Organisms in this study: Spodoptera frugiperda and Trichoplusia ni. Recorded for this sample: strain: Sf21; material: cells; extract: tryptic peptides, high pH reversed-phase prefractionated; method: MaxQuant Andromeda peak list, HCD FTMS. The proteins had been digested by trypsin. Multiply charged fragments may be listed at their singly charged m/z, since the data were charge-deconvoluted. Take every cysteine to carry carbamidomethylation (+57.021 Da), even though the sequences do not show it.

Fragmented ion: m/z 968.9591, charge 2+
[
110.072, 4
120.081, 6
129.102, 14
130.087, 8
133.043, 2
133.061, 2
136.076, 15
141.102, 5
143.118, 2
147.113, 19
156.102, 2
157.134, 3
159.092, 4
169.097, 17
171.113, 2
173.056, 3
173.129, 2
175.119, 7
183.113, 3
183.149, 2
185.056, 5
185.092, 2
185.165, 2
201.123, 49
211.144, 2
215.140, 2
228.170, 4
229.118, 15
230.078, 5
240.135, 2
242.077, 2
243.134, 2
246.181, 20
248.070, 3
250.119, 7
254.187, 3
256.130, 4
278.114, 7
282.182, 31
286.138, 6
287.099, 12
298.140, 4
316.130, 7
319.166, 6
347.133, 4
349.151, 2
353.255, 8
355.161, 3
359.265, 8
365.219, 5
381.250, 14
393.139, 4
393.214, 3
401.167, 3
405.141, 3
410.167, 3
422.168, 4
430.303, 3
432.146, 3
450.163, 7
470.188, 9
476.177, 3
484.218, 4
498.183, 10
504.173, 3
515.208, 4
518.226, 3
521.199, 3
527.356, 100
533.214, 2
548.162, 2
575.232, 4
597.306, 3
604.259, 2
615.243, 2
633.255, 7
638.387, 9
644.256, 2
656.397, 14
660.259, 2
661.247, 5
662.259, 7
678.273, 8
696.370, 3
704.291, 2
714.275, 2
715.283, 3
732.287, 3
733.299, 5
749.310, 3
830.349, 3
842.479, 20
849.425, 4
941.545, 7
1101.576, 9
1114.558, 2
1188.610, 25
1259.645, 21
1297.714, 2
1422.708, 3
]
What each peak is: {"y(1) +K": 147.113, "y(2) +V": 246.181, "y(3) +I": 359.265, "y(4) +A": 430.303, "y(5) +P": 527.356, "y(6) +E": 656.397, "y(7) +W": 842.479, "y(8) +V": 941.545, "y(9) +C": 1101.576, "y(10) +S": 1188.610, "y(11) +A": 1259.645, "y(12) +Y": 1422.708, "b(2) +DI": 229.118, "b(3) +G": 286.138, "b(4) +D": 401.167, "b(5) +N": 515.208, "b(6) +Y": 678.273, "b(7) +A": 749.310, "y(1)-H2O": 129.102, "y(1)-NH3": 130.087, "y(2)-H2O": 228.170, "y(6)-H2O": 638.387, "b(5)-NH3": 498.183, "b(6)-H2O": 660.259, "b(6)-NH3": 661.247, "b(7)-NH3": 732.287, "a(2)": 201.123, "internal PA-CO": 141.102, "internal IG-CO": 143.118, "internal PA": 169.097, "internal IG": 171.113, "internal GD": 173.056, "internal DN": 230.078, "internal SC": 248.070, "internal NY-CO": 250.119, "internal NY": 278.114, "internal PAI": 282.182, "internal GDN": 287.099, "internal EPA": 298.140, "internal WE": 316.130, "internal NYA": 349.151, "internal PAIV": 381.250, "internal DNY": 393.139, "internal GDNY": 450.163, "internal WEPA": 484.218, "internal SCVW": 533.214, "internal CVWE": 575.232, "imm. C(cam)": 133.043, "imm. Y": 136.076, "imm. W": 159.092}
Proposed peptides:
1) DIGDNYASCVWEPAIVK (secure, 99%)
Formula: C86H129N21O28S
Monoisotopic mass: 1935.9037 Da
Explained intensity: 77%
Bond coverage: 15 of 16
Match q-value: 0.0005
Residues the ladder does not order: D1-I2